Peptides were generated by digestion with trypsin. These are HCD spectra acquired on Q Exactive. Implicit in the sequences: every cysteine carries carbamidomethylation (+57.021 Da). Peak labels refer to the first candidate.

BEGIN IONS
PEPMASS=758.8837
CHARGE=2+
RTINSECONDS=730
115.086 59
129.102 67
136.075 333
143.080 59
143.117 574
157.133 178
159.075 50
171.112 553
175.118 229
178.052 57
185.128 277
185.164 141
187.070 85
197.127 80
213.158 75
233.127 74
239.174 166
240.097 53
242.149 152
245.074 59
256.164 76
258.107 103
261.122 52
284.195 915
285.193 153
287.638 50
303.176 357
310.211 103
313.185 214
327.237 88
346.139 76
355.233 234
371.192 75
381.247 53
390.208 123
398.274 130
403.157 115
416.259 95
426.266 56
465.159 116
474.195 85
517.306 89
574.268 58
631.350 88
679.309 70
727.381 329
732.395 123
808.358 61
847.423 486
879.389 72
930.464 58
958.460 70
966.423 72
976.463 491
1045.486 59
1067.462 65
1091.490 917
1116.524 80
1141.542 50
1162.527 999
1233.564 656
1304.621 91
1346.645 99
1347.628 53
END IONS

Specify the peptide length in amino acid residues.
15 residues.

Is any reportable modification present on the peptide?
Yes, namely formylation on S8.

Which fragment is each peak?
[(115.09, "int AA-CO"), (143.08, "int AA"), (143.12, "a2"), (157.13, "int LA-CO"), (159.08, "int AD-CO"), (171.11, "b2"), (175.12, "y1"), (185.13, "int LA"), (187.07, "int AD"), (242.15, "int IGA"), (245.07, "int DE"), (256.16, "int LAA"), (258.11, "int AAD"), (284.20, "b3"), (303.18, "y3"), (327.24, "a4"), (355.23, "b4"), (371.19, "int LAAD"), (398.27, "a5"), (416.26, "y4"), (426.27, "b5"), (517.31, "y5"), (631.35, "y6"), (732.40, "y7"), (847.42, "y8"), (958.46, "y9-H2O"), (976.46, "y9"), (1091.49, "y10"), (1162.53, "y11"), (1233.56, "y12"), (1346.65, "y13")]

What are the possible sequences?
1) GILAADES[Formyl]TNTIGAR	fairly confident, 90%